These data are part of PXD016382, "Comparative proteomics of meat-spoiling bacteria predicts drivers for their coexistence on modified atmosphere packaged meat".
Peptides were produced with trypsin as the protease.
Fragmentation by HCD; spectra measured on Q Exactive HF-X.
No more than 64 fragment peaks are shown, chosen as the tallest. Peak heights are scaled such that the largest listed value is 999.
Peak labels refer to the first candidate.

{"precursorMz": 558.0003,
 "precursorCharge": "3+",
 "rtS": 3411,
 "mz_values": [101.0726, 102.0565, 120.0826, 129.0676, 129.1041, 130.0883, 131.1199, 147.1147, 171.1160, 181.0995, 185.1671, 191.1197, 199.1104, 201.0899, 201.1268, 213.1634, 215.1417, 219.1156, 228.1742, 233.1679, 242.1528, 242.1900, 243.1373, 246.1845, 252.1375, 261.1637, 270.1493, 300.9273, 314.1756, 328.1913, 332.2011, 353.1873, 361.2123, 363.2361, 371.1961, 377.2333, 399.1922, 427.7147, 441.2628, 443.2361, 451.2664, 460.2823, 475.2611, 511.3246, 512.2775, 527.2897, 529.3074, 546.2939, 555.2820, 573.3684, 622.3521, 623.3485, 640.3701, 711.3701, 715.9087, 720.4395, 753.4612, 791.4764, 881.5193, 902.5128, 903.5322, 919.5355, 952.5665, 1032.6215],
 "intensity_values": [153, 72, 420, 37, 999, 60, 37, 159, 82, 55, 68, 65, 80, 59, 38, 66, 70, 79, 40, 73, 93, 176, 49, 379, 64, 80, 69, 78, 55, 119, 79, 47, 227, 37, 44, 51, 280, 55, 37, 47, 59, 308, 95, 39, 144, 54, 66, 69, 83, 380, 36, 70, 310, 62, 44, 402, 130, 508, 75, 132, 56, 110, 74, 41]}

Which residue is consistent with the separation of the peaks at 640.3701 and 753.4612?
Taking the difference yields 113.0911, in agreement with leucine or isoleucine (L/I), residue mass 113.0841.

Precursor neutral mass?
1670.979 Da, calculated as (m/z − 1.00728) × 3.

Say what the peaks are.
y1+ (147.11), y2+ (246.18), y3+ (361.21), y4+ (460.28), y5+ (573.37), y6+ (720.44), y7+ (791.48), y8+ (919.54), y9+ (1032.62), y13++ (715.91), b2+ (242.19), b5+ (511.32), b6+ (640.37), b7+ (753.46), b7++ (377.23), b8+ (881.52), b8++ (441.26), b9+ (952.57), y1-H2O+ (129.10), y1-NH3+ (130.09), y2-H2O+ (228.17), y8-NH3+ (902.51), y8-H2O++ (451.27), b6-NH3+ (623.35), PT-CO internal (171.12), PT-H2O internal (181.10), LV-CO internal (185.17), AF-CO internal (191.12), PT internal (199.11), AE internal (201.09), LV internal (213.16), EL-CO internal (215.14), AF internal (219.12), FL-CO internal (233.17), LQ internal (242.15), EL internal (243.14), PTA-H2O internal (252.14), FL internal (261.16), PTA internal (270.15), AEL internal (314.18), LVD internal (328.19), AFL internal (332.20), ELQ-H2O internal (353.19), ELQ internal (371.20), PTAE internal (399.19), FLVD internal (475.26), PTAEL internal (512.28), imm(Q) (101.07), imm(E) (102.06), imm(F) (120.08)

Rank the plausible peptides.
{"LKPTAELQAFLVDVK": 0.99}

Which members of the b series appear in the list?
b2, b5, b6, b7, b8 and b9.